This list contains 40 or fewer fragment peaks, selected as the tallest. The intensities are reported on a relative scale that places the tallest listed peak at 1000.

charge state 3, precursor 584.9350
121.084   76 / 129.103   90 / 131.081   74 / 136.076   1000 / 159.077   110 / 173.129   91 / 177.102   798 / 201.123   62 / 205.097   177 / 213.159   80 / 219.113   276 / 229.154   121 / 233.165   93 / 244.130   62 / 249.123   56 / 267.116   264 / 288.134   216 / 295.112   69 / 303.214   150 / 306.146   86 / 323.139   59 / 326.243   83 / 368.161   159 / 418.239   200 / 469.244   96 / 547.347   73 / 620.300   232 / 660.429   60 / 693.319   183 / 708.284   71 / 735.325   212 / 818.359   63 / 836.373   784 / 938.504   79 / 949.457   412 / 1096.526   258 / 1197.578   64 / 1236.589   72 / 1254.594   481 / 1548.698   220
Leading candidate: GFYMGTFITDSDDRK
Confidence in the match: 99%
Modifications: none
Elemental formula: C77H113N19O26S
Calculated monoisotopic mass: 1751.7825 Da
Precursor mass error: +0.4 ppm
Backbone bonds with an ion: 11 of 14
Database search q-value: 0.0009
Protein match: Uncharacterized protein (NEMVEDRAFT_v1g208719, A7S971)
Protein positions: 297-311
Species: Nematostella vectensis
Residues the ladder does not order: G1-F2, S11-D12, R14-K15
Peak labels: y2 = 303.214, y3 = 418.239, y5 = 620.300, y6 = 735.325, y7 = 836.373, y8 = 949.457, y9 = 1096.526, y10 = 1197.578, y11 = 1254.594, y12 2+ = 693.319, y13 = 1548.698, b2 = 205.097, b3 = 368.161, y1-H2O = 129.103, y7-H2O = 818.359, y11-H2O = 1236.589, a2 = 177.102, internal-GT-CO = 131.081, internal-GT = 159.077, internal-TF = 249.123, internal-YM-CO = 267.116, internal-GTF-H2O = 288.134, internal-YM = 295.112, internal-GTF = 306.146, imm(Y) = 136.076

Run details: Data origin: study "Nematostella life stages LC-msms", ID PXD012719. Sample species: Nematostella vectensis. Protease for the digest: trypsin. The experiment used Q Exactive as its mass spectrometer. The peak lists were processed by MaxQuant, which moves fragments of known charge to their 1+ m/z.